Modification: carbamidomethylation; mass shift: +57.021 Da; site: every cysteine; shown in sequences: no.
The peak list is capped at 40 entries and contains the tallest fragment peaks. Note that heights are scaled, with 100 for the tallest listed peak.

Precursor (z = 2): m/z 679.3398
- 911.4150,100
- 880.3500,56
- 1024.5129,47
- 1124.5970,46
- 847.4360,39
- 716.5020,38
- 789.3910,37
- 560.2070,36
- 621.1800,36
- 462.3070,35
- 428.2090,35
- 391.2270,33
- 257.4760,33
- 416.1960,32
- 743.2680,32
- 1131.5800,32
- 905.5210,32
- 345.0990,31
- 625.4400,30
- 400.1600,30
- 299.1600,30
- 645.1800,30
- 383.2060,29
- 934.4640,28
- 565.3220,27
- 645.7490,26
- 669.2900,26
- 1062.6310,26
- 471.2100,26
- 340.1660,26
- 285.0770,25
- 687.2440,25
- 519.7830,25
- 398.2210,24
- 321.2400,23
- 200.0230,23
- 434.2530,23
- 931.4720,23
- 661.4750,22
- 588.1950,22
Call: YAVIFDAGSTGTR
Estimated confidence: 0.60
Runners-up: anything else (prob. 0.40)
Interpreted peaks: 911.4150 = y9 | 1024.5129 = y10

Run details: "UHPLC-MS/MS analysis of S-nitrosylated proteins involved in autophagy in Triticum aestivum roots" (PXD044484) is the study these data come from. The sample is from Triticum aestivum. The study examines protein S-nitrosylation in wheat roots during induced autophagy. Roots were incubated in water (control), antimycin A, potassium nitrite or S-nitrosoglutathione, and gel bands reacting with anti-S-nitrosocysteine antibodies were cut and identified by bottom-up proteomics. Proteins were proteolysed with trypsin. Tandem mass spectra were obtained on timsTOF Pro 2.